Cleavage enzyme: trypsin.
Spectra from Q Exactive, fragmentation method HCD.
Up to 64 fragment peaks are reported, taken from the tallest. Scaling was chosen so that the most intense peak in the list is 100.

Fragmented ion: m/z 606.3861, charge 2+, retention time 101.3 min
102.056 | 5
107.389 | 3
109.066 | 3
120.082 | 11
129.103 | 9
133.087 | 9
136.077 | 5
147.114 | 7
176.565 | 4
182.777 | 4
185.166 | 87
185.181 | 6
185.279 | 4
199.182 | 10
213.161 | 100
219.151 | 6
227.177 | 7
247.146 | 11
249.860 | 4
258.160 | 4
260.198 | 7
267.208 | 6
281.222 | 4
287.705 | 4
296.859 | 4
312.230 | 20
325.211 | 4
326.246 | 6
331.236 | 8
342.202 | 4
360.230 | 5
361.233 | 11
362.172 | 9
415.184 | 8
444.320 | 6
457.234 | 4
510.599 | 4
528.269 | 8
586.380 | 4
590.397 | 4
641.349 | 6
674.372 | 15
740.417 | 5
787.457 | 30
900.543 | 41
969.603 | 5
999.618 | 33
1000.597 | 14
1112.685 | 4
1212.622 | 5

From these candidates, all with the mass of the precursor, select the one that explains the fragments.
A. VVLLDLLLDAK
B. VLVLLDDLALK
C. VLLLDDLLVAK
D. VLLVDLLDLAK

Option: B; peptide: VLVLLDDLALK. Looking at matched b and y ions, we get 5 for A, 11 for B, 5 for C and 7 for D.

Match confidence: confident, 99%
Assigned peaks:
- 213.161: b(2)
- 185.166: a(2)
- 900.543: y(8)
- 999.618: y(9)
- 787.457: y(7)
- 312.230: b(3)
- 674.372: y(6)
- 199.182: int LL-CO
- 129.103: y(1)-H2O
- 415.184: int DDLA
- 331.236: y(3)
- 260.198: y(2)
- 147.114: y(1)
- 227.177: int LL
- 444.320: y(4)
- 326.246: int LVL
- 457.234: int LLDD
- 1112.685: y(10)
- 342.202: int LLD